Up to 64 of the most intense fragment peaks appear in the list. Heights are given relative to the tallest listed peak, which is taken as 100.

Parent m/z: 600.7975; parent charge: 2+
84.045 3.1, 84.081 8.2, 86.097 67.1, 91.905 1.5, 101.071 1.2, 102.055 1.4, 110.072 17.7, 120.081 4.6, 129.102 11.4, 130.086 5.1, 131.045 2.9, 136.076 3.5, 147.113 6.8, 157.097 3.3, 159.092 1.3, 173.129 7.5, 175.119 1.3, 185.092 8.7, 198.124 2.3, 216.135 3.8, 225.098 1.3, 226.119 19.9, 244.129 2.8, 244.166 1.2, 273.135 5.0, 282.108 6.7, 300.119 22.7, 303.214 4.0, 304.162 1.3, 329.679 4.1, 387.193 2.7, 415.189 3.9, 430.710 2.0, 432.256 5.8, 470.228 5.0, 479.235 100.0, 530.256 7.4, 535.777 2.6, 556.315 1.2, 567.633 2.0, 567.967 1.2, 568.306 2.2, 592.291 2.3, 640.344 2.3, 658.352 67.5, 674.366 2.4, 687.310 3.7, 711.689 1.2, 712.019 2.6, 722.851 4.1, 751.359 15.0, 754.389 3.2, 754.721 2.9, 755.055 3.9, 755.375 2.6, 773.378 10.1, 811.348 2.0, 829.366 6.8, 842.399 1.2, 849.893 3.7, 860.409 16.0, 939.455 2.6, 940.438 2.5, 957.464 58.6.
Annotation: 84.045 is imm E-H2O | 84.081 is imm K-NH3 | 86.097 is imm L/I | 102.055 is imm E | 129.102 is y1-H2O | 130.086 is y1-NH3 | 131.045 is b1 | 147.113 is y1 | 157.097 is int PS-CO | 185.092 is int PS | 216.135 is a2 | 226.119 is b2-H2O | 244.129 is b2 | 282.108 is int PSD-H2O | 300.119 is int PSD | 303.214 is y2 | 329.679 is y5++ | 387.193 is y6++ | 430.710 is y7++ | 432.256 is y3 | 470.228 is y8-H2O++ | 479.235 is y8++ | 535.777 is y9++ | 640.344 is y5-H2O | 658.352 is y5 | 755.375 is y6-H2O | 773.378 is y6 | 842.399 is y7-H2O | 860.409 is y7 | 939.455 is y8-H2O | 940.438 is y8-NH3 | 957.464 is y8
Proposed sequence: (carb)-SIPSDPEERK
Est. probability: 99%
Not ruled out: none found
Molecular formula: C49H81N15O20 | Source protein: Chromodomain-helicase-DNA-binding protein 1 (CHD1, O14646) | Measured neutral mass: 1199.580 Da | Order not fixed by the main ion series: P6-E7

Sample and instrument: This one is from Homo sapiens. Sample details: strain: U2OS; treatment: hydroxyurea; time: 24 h; extract: His10-SUMO-2 conjugate purification (denaturing). Proteolysis was carried out with trypsin. Fragmentation type: HCD.